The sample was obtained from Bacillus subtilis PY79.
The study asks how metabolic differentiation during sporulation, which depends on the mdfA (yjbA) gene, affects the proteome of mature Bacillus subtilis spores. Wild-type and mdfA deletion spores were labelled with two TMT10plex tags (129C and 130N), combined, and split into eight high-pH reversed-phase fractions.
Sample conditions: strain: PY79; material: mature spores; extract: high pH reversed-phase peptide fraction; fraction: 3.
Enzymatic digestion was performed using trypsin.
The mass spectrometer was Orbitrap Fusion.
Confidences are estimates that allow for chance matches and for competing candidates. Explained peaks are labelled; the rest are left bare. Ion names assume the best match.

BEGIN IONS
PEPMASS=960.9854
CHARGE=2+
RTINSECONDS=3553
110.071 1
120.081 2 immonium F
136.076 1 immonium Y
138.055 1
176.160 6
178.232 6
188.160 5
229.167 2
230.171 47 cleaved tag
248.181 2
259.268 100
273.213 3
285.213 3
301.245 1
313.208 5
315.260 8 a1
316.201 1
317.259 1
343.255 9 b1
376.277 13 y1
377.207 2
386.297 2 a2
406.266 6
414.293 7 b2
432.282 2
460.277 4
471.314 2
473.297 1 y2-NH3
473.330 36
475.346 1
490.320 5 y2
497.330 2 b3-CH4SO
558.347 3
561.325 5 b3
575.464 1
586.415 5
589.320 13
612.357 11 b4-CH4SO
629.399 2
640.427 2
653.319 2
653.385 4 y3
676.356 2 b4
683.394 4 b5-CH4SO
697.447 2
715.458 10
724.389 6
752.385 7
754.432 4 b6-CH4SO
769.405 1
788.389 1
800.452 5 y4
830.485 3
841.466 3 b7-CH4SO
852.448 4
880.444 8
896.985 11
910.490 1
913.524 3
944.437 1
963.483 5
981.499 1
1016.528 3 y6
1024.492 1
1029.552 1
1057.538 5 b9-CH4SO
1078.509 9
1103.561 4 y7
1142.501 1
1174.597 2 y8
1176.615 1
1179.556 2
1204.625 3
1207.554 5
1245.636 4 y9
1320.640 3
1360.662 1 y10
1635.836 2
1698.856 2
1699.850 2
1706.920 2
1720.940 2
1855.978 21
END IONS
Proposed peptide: [TMT6plex]-LAM[Oxidation]DAASSEFYNK[TMT6plex] (very likely)
Mods: a TMT 6/10/11-plex tag on the N-terminus, oxidation on M3 and a TMT 6/10/11-plex tag on K13; Precursor error: -7.4 ppm; Matched intensity: 31%; Cleavages seen: 11 of 12; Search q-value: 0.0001; Species: Bacillus subtilis
Probably mixed in: [TMT6plex]-M[Oxidation]FEYQM[Oxidation]NELPK[TMT6plex] [z=2] - 473.330 (y2), 586.415 (y3), 653.319 (b3), 715.458 (y4), 944.437 (b5)